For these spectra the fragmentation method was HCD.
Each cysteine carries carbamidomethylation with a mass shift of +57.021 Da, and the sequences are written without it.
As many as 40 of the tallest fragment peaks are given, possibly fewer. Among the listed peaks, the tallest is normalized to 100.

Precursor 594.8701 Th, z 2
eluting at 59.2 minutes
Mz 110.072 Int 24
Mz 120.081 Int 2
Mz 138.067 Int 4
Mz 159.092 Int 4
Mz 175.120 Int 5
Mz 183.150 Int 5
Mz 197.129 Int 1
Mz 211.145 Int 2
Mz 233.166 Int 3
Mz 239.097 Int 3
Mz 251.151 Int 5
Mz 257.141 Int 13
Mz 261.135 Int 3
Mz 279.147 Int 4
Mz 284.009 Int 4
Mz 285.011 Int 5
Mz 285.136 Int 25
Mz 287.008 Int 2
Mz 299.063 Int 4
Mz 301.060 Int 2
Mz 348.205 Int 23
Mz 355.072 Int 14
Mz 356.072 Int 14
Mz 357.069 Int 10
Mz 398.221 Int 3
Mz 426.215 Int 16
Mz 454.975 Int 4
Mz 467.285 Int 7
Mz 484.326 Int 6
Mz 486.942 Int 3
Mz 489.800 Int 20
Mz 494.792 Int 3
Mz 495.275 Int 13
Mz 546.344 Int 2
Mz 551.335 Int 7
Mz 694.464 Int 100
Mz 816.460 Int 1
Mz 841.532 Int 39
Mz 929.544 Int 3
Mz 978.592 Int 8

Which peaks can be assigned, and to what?
Imm-H at 110.072; Imm-F at 120.081; y1 at 175.120; a2 at 183.150; internal-PV at 197.129; b2 at 211.145; internal-LH at 251.151; internal-HF-CO at 257.141; internal-HF at 285.136; b3 at 348.205; internal-LHF at 398.221; y4 at 484.326; y8(2+) at 489.800; b4 at 495.275; y9(2+) at 546.344; y6 at 694.464; y7 at 841.532; y8 at 978.592

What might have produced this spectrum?
PLHFPIPVIR - 0.99